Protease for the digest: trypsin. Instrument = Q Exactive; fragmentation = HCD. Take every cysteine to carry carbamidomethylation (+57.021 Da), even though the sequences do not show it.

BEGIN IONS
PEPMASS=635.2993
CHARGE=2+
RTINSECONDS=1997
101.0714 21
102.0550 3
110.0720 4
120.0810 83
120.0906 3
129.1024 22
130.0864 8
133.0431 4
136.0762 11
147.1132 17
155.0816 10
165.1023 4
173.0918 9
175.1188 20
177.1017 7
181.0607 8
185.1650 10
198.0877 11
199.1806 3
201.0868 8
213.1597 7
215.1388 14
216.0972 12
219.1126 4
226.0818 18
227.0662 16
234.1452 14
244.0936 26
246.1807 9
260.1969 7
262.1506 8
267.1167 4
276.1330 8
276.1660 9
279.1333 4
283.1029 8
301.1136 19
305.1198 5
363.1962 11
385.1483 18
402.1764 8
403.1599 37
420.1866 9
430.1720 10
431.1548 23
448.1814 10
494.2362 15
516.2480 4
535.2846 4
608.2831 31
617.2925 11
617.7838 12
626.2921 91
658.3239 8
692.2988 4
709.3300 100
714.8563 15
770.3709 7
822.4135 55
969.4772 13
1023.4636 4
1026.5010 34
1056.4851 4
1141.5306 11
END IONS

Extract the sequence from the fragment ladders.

The 2+ precursor ion, m/z 635.2993, has neutral mass 1268.584 Da.

y ions: C-terminus first, starting mass water plus a proton (19.018):
y1 175.1188: +156.1010 = R
y2 262.1506: +87.0318 = S
y3 363.1962: +101.0456 = T
y4 494.2362: +131.0400 = M
y5 608.2831: +114.0469 = N
y6 709.3300: +101.0469 = T
y7 822.4135: +113.0835 = L/I
y8 969.4772: +147.0637 = F
y9 1026.5010: +57.0238 = G
y10 1141.5306: +115.0296 = D
Delta mass, final y ion to intact peptide (MH+): 128.06 = Q

Starting from a proton (1.007), the b series reads from the N-terminus:
b2 244.0936: +243.0863 = a gap that may be D + Q, or E + N, or G + W (this step gives no order)
b3 301.1136: +57.0200 = G
b4 448.1814: +147.0678 = F

For the matched peptide, QDGFITNMTSR, the calculated mass is 1268.582 Da. The masses do not tell L from I, so that choice is not read from the ladders.

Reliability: very high, 99%
Fragment annotation:
a1+: 101.07
imm. F: 120.08
y1+: 175.12
internal IT: 215.14
a2+: 216.10
b2-H2O+: 226.08
b2-NH3+: 227.07
b2+: 244.09
y2+: 262.15
b3-H2O+: 283.10
b3+: 301.11
y3+: 363.20
a4+: 420.19
b4-H2O+: 430.17
b4-NH3+: 431.15
b4+: 448.18
y4+: 494.24
y5+: 608.28
parent-H2O++: 626.29
y6-NH3+: 692.30
y6+: 709.33
y7+: 822.41
y8+: 969.48
y9+: 1026.50
y10+: 1141.53